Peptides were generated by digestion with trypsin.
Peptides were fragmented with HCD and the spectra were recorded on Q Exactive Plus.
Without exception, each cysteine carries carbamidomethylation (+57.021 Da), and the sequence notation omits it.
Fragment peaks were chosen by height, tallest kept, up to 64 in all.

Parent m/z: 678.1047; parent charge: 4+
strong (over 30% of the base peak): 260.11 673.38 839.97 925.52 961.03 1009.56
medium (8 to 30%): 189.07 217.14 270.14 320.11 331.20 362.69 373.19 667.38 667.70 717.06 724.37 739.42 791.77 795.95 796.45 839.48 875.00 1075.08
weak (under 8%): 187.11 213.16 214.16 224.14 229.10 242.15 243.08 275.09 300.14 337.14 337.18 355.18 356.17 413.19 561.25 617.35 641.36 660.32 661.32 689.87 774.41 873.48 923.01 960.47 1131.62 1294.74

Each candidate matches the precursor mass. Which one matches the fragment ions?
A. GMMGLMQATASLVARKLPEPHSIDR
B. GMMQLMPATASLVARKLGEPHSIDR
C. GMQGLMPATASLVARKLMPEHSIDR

Pick B, GMMQLMPATASLVARKLGEPHSIDR.

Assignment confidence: near certain, 99%
Identified fragments: [(189.07, "b2"), (213.16, "int(LV)"), (214.16, "int(QL-CO)"), (229.10, "int(MP)"), (242.15, "int(QL)"), (260.11, "int(MQ)"), (270.14, "int(PAT)"), (300.14, "int(MPA)"), (320.11, "b3"), (362.69, "y6++"), (373.19, "int(MQL)"), (561.25, "b5"), (617.35, "y17+++"), (673.38, "y19+++"), (689.87, "y12++"), (717.06, "y20+++"), (724.37, "y6"), (739.42, "y13++"), (795.95, "y14++"), (796.45, "y14++ isotope"), (839.48, "y15++"), (839.97, "y15++ isotope"), (875.00, "y16++"), (925.52, "y17++"), (961.03, "y18++"), (1009.56, "y19++"), (1075.08, "y20++"), (1131.62, "y21++")]